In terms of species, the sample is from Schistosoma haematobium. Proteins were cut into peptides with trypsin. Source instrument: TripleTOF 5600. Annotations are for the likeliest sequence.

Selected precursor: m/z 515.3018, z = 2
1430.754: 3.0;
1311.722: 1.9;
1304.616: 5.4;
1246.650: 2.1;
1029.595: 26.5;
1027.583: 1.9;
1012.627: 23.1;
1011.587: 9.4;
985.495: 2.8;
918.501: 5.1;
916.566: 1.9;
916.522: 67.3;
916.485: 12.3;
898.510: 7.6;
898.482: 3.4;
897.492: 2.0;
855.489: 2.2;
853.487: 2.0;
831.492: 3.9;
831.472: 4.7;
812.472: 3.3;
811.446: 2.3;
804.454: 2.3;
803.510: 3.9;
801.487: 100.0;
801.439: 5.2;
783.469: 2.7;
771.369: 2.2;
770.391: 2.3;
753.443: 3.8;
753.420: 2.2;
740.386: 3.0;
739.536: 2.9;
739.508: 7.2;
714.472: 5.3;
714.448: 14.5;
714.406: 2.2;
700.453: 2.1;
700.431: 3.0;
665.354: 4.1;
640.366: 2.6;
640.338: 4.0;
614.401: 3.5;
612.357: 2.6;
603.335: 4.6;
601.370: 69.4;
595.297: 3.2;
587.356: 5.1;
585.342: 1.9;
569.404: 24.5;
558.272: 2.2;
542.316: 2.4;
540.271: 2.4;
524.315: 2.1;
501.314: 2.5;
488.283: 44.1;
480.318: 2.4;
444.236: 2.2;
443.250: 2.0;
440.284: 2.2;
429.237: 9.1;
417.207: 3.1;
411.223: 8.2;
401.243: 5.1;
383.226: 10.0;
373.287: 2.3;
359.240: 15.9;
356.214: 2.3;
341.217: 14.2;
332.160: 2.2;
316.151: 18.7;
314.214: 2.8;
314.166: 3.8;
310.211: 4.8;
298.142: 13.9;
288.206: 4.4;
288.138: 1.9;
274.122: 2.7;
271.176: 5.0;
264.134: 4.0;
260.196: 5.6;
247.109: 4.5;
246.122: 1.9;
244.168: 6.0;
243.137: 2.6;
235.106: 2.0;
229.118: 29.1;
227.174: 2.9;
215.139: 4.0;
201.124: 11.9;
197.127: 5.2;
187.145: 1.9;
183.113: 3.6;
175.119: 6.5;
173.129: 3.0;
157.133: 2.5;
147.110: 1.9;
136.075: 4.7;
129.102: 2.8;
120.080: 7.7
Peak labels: 801.487 is y(7), 601.370 is y(5), 916.522 is y(8), 488.283 is y(4), 229.118 is b(2), 1029.595 is precursor, 316.151 is b(3), 359.240 is y(3), 714.448 is y(6), 298.142 is b(3)-H2O, 201.124 is a(2), 429.237 is b(4), 411.223 is b(4)-H2O, 898.510 is y(8)-H2O, 175.119 is y(1), 401.243 is y(7)(2+), 271.176 is y(2)-NH3, 288.206 is y(2), 215.139 is LE-CO internal, 227.174 is LL internal, 783.469 is y(7)-H2O, 243.137 is LE internal, 542.316 is b(5), 855.489 is b(8), 524.315 is b(5)-H2O, 443.250 is SLLE internal
Ranked matches:
#1 IDSLLEAIR: 0.99
Mods: none; Molecular formula: C45H80N12O15; Theoretical neutral mass: 1028.5866 Da; Cleavages seen: 8 of 8; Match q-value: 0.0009; Observed mass: 1028.589 Da